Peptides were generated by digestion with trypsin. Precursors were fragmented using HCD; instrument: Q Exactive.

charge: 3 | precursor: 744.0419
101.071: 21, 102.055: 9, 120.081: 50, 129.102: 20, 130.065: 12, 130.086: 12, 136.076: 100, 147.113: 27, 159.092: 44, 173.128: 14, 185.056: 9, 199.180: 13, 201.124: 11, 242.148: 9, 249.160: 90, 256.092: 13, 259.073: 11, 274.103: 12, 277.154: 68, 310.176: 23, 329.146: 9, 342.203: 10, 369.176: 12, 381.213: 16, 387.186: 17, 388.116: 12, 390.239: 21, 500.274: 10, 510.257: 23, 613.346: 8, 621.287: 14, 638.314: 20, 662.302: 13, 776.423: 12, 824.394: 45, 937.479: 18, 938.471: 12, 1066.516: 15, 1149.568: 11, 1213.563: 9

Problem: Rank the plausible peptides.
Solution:
1. LYLLDSAIQM(+15.99)ELWQEAYK (99%)

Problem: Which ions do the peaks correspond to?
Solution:
* 147.113 = y1+
* 310.176 = y2+
* 381.213 = y3+
* 510.257 = y4+
* 638.314 = y5+
* 824.394 = y6+
* 937.479 = y7+
* 1066.516 = y8+
* 1213.563 = y9+
* 277.154 = b2+
* 390.239 = b3+
* 776.423 = b7+
* 129.102 = y1-H2O+
* 130.086 = y1-NH3+
* 621.287 = y5-NH3+
* 662.302 = y10-H2O++
* 249.160 = a2+
* 242.148 = IQ internal
* 256.092 = DSA-H2O internal
* 274.103 = DSA internal
* 329.146 = QEA internal
* 342.203 = LLD internal
* 387.186 = LDSA internal
* 101.071 = imm Q
* 102.055 = imm E
* 136.076 = imm Y
* 159.092 = imm W